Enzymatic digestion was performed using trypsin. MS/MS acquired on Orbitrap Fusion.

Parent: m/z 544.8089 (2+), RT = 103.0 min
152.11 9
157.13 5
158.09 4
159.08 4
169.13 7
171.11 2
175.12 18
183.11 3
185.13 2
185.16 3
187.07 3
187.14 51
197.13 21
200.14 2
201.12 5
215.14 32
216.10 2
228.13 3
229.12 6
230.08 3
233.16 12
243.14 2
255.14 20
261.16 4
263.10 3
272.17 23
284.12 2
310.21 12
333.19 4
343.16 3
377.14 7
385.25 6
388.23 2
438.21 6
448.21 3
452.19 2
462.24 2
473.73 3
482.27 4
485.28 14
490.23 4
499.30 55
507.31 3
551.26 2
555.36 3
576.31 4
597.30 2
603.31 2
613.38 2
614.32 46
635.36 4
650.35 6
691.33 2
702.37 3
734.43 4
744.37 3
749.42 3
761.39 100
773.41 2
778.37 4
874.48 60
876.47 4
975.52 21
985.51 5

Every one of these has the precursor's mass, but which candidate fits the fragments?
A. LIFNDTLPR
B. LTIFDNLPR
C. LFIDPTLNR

Best fit: B
Match counts for b and y ions: 5 for A, 9 for B and 3 for C.

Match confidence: very high
Peak assignments:
y1-NH3+	158.09
y1+	175.12
a2+	187.14
b2-H2O+	197.13
internal-NL-CO	200.14
b2+	215.14
internal-NL	228.13
internal-DN	230.08
internal-IF-CO	233.16
y2-NH3+	255.14
internal-IF	261.16
internal-FD	263.10
y2+	272.17
b3-H2O+	310.21
internal-DNL	343.16
internal-FDN	377.14
y3+	385.25
y4-NH3+	482.27
internal-IFDN	490.23
y4+	499.30
y5-NH3+	597.30
y5+	614.32
y6-NH3+	744.37
y6+	761.39
y7+	874.48
y8+	975.52
Looks chimeric with: DAGAHVLGLKDMAGLLKPAAAR, charge 4, m/z 544.56; its peaks: b2+ 187.07, y4+ 388.23, b5+ 452.19, y5+ 485.28, b6+ 551.26, y6+ 613.38